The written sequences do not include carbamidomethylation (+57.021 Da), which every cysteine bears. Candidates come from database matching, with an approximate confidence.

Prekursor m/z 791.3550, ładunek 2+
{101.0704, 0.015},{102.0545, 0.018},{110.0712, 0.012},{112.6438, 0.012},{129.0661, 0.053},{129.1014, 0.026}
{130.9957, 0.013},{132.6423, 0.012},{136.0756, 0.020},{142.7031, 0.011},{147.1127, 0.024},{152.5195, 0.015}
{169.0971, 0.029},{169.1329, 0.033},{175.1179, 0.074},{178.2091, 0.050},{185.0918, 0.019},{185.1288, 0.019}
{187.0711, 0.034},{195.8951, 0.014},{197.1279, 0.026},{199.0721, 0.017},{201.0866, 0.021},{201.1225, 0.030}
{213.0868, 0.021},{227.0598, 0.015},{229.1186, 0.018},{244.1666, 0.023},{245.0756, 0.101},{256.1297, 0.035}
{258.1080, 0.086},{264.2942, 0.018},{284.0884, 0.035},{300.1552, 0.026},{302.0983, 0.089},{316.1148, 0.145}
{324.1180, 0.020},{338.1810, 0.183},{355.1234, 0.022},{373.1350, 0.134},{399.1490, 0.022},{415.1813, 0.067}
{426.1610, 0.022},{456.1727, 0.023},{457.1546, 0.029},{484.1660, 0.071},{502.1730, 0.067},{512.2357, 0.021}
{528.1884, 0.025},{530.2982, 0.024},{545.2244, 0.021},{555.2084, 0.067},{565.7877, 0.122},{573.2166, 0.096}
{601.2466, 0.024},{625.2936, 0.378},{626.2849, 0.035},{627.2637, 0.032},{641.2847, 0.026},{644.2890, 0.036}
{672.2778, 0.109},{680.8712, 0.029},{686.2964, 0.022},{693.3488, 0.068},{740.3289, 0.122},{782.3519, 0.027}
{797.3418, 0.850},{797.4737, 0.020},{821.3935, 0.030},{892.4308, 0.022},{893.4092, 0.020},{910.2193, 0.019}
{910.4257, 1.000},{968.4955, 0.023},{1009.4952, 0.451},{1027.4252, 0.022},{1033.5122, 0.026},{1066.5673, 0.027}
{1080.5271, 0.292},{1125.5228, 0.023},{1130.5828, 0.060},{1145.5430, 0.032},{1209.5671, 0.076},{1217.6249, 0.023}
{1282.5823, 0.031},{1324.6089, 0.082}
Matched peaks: 175.1179 -> y1; 338.1810 -> y2; 625.2936 -> y5; 740.3289 -> y6; 797.3418 -> y7; 910.4257 -> y8; 1009.4952 -> y9; 1080.5271 -> y10; 1209.5671 -> y11; 245.0756 -> b2; 373.1350 -> b3; 502.1730 -> b4; 573.2166 -> b5; 672.2778 -> b6; 893.4092 -> y8-NH3; 355.1234 -> b3-H2O; 484.1660 -> b4-H2O; 555.2084 -> b5-H2O; 102.0545 -> a1; 545.2244 -> a5; 644.2890 -> a6; 782.3519 -> precursor-H2O++; 201.0866 -> EA internal; 258.1080 -> QE internal; 300.1552 -> EAV internal; 101.0704 -> immonium Q; 136.0756 -> immonium Y
Top candidate: EDQEAVLGDGTEYR (almost certain, 99%)
Elemental formula: C65H100N18O28
Calculated monoisotopic mass: 1580.6954 Da
Bond coverage: 10 of 13
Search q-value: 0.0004
Termini: one end was not made by the enzyme

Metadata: Sample details: run type: standard; material: synthetic tryptic peptide pool. Fragmentation: HCD; instrument: Orbitrap Fusion ETD. No biological sample was used; the peptides were synthesised.